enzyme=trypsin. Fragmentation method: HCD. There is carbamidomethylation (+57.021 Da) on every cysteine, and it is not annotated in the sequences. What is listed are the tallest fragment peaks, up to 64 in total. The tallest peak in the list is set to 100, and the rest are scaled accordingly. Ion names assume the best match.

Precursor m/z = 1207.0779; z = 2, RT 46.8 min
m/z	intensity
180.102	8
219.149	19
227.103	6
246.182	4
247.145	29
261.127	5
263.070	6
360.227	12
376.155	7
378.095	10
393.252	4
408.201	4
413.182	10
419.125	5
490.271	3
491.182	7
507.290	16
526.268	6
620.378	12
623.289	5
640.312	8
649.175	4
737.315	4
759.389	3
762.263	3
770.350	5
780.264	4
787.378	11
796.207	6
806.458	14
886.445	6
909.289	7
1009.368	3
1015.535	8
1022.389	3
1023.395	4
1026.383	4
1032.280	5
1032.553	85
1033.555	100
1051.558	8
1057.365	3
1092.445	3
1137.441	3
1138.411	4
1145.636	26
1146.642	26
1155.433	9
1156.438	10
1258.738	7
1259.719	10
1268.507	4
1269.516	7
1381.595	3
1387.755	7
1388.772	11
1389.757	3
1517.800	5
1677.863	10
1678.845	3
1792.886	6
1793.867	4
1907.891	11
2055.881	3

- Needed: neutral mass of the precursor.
  2412.141 Da, calculated as (m/z − 1.00728) × 2.

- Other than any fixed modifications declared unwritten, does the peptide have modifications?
  The answer is yes: oxidation on M4.

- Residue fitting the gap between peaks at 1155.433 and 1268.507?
  The distance between the peaks is 113.074, which fits the residue mass of leucine or isoleucine (L/I), 113.084.

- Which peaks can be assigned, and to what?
  246.182 (y(2)+ +VK), 393.252 (y(3)+ +F), 507.290 (y(4)+ +N), 620.378 (y(5)+ +L), 806.458 (y(6)+ +W), 1032.553 (y(8)+ +PE), 1145.636 (y(9)+ +I), 1258.738 (y(10)+ +I), 1387.755 (y(11)+ +E), 247.145 (b(2)+ +VF), 360.227 (b(3)+ +I), 737.315 (b(6)+ +M(+15.99)DD), 1026.383 (b(8)+ +CE), 1155.433 (b(9)+ +E), 1268.507 (b(10)+ +I), 1381.595 (b(11)+ +I), 490.271 (y(4)-NH3+), 1015.535 (y(8)-NH3+), 1137.441 (b(9)-H2O+), 219.149 (a(2)+), 227.103 (int PE), 261.127 (int IM(+15.99)), 263.070 (int M(+15.99)D), 376.155 (int IM(+15.99)D), 378.095 (int M(+15.99)DD), 413.182 (int PEW), 419.125 (int CEE), 491.182 (int IM(+15.99)DD), 526.268 (int IPEW), 640.312 (int PEWLN), 787.378 (int PEWLNF), 1033.555 (y(8)+ iso1), 1146.642 (y(9)+ iso1), 1156.438 (b(9)+ iso1)

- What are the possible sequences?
  VFIM(+15.99)DDCEEIIPEWLNFVK - 0.99

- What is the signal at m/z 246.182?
  The peak at m/z 246.182 is y(2)+: the last 2 residues (VK), charge 1+.

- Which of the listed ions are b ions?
  b2, b3, b6, b8, b9, b10 and b11.

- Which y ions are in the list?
  y2, y3, y4, y5, y6, y8, y9, y10 and y11.